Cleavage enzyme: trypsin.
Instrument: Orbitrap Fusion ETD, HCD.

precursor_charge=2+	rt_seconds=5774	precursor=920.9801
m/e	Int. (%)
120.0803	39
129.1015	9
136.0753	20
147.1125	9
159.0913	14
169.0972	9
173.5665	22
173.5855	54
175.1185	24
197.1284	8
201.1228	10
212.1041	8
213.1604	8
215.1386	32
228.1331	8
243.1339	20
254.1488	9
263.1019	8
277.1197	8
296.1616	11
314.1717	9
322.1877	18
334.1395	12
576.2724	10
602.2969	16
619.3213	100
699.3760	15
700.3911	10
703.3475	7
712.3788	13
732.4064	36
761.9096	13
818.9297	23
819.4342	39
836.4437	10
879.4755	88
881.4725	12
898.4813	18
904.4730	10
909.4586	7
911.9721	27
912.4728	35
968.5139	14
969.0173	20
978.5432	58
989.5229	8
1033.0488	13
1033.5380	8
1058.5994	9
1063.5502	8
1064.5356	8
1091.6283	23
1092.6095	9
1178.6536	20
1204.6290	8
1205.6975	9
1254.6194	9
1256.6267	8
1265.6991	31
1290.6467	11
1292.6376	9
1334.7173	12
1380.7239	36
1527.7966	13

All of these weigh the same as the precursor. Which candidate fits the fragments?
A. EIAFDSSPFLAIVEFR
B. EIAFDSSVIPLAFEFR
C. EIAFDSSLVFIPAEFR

Select C (EIAFDSSLVFIPAEFR). Matched b and y fragment ions: 10 for A, 11 for B and 14 for C.

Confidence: 99%
Explained peaks:
y5+: 619.3213
y7+: 879.4755
y8+: 978.5432
F immonium: 120.0803
y6+: 732.4064
y12+: 1380.7239
prec-NH3++: 912.4728
a2+: 215.1386
y11+: 1265.6991
prec-H2O++: 911.9721
y1+: 175.1185
y9+: 1091.6283
y10+: 1178.6536
b2+: 243.1339
y2+: 322.1877
y5-NH3+: 602.2969
y13+: 1527.7966
internal AFD: 334.1395
b3-H2O+: 296.1616
internal SL: 201.1228
b5+: 576.2724
b3+: 314.1717
internal PA: 169.0972
internal FD: 263.1019
b11-H2O+: 1204.6290
internal LV: 213.1604
internal EF: 277.1197